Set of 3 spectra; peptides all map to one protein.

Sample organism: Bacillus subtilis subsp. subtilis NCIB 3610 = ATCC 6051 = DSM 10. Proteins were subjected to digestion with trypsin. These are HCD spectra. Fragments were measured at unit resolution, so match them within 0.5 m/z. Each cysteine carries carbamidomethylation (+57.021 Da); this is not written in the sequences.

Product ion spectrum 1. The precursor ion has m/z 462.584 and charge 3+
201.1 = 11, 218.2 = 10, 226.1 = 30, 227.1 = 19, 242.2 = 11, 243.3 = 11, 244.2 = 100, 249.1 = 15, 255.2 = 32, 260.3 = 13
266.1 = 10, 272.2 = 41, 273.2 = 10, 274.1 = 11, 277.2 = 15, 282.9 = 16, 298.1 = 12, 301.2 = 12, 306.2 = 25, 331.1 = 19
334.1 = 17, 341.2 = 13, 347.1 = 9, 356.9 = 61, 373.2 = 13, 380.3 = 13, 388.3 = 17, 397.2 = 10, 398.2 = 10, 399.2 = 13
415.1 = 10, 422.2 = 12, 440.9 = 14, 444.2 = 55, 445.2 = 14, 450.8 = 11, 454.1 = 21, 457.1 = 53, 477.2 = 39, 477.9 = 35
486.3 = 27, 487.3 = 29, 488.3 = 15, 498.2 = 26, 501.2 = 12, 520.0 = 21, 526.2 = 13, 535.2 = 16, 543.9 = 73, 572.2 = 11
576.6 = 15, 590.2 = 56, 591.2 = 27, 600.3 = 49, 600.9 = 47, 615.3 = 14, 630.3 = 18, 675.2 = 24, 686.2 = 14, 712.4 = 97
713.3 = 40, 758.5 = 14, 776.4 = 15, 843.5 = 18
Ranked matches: {"WLDQMPKNVVR": "99%"}
Peak identities: 274.1 y2 | 373.2 y3 | 487.3 y4 | 244.2 y4^2 | 615.3 y5 | 712.4 y6 | 356.9 y6^2 | 843.5 y7 | 422.2 y7^2 | 486.3 y8^2 | 543.9 y9^2 | 600.3 y10^2 | 415.1 b3 | 397.2 b3-H2O | 526.2 b4-NH3 | 272.2 a2 | 713.3 y6+i

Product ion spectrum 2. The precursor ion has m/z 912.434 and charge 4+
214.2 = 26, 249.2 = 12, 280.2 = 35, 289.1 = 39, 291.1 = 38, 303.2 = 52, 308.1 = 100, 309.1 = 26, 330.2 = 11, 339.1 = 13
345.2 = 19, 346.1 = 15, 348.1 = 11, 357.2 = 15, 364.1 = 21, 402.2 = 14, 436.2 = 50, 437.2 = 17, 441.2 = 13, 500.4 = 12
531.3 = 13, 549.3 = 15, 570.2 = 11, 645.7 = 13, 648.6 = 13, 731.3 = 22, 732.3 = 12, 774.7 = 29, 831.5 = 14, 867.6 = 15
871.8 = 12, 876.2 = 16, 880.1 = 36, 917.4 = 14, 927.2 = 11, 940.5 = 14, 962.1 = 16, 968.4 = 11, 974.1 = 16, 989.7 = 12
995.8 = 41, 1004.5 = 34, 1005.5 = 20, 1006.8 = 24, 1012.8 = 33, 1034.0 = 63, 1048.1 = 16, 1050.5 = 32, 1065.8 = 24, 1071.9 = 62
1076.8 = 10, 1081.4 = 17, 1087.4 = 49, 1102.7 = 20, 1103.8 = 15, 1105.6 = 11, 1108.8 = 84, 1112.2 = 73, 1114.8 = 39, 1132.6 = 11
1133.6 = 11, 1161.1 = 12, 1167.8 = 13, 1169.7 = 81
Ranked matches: {"FCQLDTM(+15.99)VTVVDANRFWHDYQSGESLLDRK": "99%"}
Peak identities: 303.2 y2 | 531.3 y4 | 731.3 y6 | 917.4 y8 | 1004.5 y9 | 1132.6 y10 | 648.6 y11^2 | 867.6 y14^2 | 308.1 b2 | 436.2 b3 | 549.3 b4 | 1050.5 b17^2 | 280.2 a2 | 437.2 b3+i | 732.3 y6+i | 1005.5 y9+i

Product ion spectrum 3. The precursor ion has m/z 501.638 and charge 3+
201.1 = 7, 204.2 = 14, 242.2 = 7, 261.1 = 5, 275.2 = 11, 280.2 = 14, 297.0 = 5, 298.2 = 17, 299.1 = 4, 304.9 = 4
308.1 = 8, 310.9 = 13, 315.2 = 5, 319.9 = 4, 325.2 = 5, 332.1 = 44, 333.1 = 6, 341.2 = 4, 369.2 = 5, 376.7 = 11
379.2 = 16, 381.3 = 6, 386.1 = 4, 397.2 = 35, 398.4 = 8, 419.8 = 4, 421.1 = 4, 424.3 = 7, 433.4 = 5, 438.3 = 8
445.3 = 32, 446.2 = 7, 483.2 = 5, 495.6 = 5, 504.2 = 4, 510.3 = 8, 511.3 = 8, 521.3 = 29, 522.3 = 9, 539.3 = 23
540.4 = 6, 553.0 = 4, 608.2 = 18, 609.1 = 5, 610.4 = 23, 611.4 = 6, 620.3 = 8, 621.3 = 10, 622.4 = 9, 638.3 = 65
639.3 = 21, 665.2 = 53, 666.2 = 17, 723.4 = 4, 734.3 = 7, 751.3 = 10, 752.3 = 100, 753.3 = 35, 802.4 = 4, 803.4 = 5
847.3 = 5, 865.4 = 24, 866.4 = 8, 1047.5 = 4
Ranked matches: {"KIPVTVLSGYLGAGK": "99%"}
Peak identities: 204.2 y2 | 275.2 y3 | 332.1 y4 | 445.3 y5 | 608.2 y6 | 665.2 y7 | 752.3 y8 | 865.4 y9 | 433.4 y9^2 | 242.2 b2 | 438.3 b4 | 539.3 b5 | 638.3 b6 | 751.3 b7 | 419.8 b8^2 | 1047.5 y11-H2O | 421.1 b4-NH3 | 620.3 b6-H2O | 621.3 b6-NH3 | 610.4 a6 | 376.7 y8^2 or b7^2 | 446.2 y5+i | 540.4 b5+i | 609.1 y6+i | 639.3 b6+i | 666.2 y7+i | 753.3 y8+i | 866.4 y9+i

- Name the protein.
  Zinc chaperone YciC (yciC, P94400).

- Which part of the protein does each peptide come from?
  KIPVTVLSGYLGAGK (3-17), FCQLDTMVTVVDANRFWHDYQSGESLLDRK (126-155), WLDQMPKNVVR (278-288).

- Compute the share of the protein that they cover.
  56/397 residues (14%).